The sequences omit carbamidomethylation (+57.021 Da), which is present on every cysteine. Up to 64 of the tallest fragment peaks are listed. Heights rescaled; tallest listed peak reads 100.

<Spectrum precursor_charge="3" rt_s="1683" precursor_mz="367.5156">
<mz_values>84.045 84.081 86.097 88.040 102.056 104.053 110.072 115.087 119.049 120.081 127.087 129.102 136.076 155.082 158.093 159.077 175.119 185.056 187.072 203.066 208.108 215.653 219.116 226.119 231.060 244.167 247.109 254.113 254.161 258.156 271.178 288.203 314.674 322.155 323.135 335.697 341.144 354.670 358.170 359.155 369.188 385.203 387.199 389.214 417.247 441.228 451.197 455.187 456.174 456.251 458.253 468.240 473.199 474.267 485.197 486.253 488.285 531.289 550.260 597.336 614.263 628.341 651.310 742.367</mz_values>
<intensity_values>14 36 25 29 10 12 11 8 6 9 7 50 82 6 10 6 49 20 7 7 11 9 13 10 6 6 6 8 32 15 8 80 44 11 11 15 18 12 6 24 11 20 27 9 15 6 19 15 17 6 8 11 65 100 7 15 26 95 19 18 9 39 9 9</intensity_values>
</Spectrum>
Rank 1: DDKNPGGELR [0.99]
Elemental formula: C44H73N15O18
Theoretical neutral mass: 1099.5258 Da
Intensity explained: 56%
From protein: Putative lipoprotein (PBR_2755, D8DZ42)
Residues: 176-185
Observed mass: 1099.525 Da
Fragment ions: imm. E-H2O 84.05 | imm. K-NH3 84.08 | imm. L/I 86.10 | a1 88.04 | imm. E 102.06 | PG-CO internal 127.09 | PG internal 155.08 | y1-NH3 158.09 | GE-CO internal 159.08 | y1 175.12 | GE internal 187.07 | a2 203.07 | b2 231.06 | y2-NH3 271.18 | y2 288.20 | y6 2+ 314.67 | b3-H2O 341.14 | DKN internal 358.17 | b3 359.16 | y3 417.25 | b4-H2O 455.19 | b4-NH3 456.17 | b4 473.20 | y4 474.27 | y5 531.29 | y6 628.34
Likely interfering peptide: RPMTYEM(ox)R, charge 3, m/z 367.17; its peaks: b2 254.16 | y2 322.16 | b3 385.20 | y3 451.20 | b4 486.25 | y4 614.26

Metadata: Organism(s): Segatella baroniae B14. Sample details: strain: B14; material: cells; medium: M2-B. Enzymatic digestion was performed using trypsin. Acquisition: HCD on Q Exactive HF.